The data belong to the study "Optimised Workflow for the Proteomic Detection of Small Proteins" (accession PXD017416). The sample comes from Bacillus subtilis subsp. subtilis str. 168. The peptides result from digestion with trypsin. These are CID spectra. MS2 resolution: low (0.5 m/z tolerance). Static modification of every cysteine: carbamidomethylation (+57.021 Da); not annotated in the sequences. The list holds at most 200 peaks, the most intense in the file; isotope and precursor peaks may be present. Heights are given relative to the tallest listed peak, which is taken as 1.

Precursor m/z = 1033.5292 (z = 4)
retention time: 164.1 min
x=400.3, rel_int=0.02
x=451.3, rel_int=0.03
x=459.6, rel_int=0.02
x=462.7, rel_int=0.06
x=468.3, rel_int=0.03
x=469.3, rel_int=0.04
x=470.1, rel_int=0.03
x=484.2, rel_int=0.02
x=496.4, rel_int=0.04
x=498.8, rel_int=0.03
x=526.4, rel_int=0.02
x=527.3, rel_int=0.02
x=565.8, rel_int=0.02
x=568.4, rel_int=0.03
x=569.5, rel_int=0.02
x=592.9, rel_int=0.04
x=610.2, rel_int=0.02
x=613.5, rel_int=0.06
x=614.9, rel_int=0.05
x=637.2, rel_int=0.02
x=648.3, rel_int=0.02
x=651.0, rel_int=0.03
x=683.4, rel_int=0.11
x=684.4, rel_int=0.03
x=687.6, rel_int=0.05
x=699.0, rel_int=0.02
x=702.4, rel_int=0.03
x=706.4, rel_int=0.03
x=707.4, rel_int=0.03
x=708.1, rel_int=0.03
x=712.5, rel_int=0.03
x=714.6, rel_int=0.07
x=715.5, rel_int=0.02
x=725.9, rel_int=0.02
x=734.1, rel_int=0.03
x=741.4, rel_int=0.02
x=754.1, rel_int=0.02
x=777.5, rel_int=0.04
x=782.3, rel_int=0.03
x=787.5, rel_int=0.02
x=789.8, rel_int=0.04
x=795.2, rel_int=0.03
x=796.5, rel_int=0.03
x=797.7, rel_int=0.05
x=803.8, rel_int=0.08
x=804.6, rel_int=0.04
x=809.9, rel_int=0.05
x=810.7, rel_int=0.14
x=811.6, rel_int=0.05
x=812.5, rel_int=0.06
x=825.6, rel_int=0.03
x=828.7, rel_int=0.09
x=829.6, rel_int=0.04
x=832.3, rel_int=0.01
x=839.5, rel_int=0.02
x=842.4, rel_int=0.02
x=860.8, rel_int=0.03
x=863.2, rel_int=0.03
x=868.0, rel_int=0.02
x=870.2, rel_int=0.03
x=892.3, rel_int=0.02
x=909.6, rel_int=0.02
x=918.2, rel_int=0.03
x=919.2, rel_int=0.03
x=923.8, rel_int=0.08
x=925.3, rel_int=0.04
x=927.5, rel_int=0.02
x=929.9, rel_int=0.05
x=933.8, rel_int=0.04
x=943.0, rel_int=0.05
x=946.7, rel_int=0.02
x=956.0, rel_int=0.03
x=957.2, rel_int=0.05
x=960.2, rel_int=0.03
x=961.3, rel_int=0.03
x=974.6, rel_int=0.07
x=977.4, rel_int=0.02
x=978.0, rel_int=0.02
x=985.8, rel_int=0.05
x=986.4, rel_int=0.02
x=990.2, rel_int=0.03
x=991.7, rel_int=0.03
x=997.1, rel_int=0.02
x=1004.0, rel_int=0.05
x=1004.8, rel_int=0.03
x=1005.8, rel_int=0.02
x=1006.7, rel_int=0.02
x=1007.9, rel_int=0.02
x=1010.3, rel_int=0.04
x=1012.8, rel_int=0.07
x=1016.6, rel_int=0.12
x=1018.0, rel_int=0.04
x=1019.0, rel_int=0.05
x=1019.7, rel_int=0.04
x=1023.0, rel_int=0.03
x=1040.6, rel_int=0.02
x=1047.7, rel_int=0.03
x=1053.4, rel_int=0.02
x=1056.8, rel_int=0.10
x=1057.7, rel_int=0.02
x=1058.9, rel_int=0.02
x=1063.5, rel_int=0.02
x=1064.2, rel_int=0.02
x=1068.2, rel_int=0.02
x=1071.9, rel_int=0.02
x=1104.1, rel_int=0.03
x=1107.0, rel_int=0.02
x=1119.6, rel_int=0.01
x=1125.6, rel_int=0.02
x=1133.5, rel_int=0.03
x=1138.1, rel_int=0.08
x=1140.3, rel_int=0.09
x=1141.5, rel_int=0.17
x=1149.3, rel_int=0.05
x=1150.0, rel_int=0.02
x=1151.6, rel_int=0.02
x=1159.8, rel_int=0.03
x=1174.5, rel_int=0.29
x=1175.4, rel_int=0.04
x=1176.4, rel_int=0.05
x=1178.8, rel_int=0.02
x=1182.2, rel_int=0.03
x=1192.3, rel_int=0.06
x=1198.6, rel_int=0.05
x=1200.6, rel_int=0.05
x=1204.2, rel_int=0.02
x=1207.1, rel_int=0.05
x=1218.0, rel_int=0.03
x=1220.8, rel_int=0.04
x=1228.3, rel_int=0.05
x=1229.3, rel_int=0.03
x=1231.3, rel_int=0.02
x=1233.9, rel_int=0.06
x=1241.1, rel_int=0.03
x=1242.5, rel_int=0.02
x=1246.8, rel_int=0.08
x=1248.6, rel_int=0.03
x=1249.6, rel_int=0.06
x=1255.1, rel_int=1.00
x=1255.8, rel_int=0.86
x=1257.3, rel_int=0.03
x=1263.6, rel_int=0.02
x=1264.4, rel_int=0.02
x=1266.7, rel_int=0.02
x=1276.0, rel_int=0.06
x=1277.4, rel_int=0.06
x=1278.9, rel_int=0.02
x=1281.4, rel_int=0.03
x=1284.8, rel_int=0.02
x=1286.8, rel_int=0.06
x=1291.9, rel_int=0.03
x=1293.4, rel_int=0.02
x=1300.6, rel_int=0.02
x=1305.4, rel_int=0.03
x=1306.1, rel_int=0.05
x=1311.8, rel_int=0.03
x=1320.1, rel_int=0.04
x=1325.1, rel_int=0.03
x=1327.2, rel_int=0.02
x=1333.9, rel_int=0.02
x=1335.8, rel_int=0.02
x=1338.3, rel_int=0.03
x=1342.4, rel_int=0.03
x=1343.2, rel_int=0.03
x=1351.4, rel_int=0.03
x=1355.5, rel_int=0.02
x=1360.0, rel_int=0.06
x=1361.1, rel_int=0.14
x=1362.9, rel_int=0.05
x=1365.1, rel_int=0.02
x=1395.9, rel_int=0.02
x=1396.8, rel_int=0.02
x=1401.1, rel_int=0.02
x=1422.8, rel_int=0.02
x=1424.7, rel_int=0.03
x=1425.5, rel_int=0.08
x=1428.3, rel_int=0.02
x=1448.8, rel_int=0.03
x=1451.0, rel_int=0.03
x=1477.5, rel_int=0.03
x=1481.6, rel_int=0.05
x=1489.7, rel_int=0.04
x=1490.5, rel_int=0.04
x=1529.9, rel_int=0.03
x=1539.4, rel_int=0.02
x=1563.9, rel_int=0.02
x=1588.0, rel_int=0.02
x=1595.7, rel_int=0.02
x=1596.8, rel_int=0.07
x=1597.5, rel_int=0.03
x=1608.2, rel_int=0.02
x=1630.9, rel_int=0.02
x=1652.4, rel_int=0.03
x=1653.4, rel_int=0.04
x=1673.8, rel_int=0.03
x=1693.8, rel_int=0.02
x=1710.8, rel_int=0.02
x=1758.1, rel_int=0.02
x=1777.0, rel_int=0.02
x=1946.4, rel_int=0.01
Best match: no confident match